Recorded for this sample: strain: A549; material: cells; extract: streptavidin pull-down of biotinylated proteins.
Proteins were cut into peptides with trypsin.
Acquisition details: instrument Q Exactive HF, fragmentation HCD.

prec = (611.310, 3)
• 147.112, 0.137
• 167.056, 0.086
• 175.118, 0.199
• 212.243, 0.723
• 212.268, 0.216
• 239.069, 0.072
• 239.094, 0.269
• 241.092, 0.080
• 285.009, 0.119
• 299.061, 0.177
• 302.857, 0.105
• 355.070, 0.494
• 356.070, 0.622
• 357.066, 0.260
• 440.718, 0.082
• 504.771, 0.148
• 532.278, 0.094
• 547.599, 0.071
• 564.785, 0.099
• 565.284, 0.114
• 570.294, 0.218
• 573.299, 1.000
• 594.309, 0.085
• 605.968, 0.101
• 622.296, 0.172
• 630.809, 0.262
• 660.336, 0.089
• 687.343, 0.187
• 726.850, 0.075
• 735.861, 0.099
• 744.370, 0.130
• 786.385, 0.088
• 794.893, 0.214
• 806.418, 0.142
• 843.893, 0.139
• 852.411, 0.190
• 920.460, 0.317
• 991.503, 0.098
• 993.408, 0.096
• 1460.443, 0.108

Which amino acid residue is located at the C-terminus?
Residue: arginine (R).

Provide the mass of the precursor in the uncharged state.
With 1.00728 as the proton mass, (m/z − 1.00728) × 3 = 1830.908 Da.

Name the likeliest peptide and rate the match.
KDTNIDHGQPRPPSNR (confidence 0.99)

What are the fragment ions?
{"175.118": "y1", "504.771": "y9++", "564.785": "y10-NH3++", "565.284": "y10-NH3++ isotope", "570.294": "y5", "573.299": "y10++", "622.296": "y11-NH3++", "630.809": "y11++", "687.343": "b6", "735.861": "y13-NH3++", "744.370": "y13++", "786.385": "y14-NH3++", "794.893": "y14++", "806.418": "y7-NH3", "843.893": "y15-NH3++", "852.411": "y15++", "991.503": "y9-NH3"}

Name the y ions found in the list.
y1, y5, y9, y10, y11, y13, y14 and y15.

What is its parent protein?
Transcription intermediary factor 1-alpha (TRIM24, O15164), residues 641 to 656.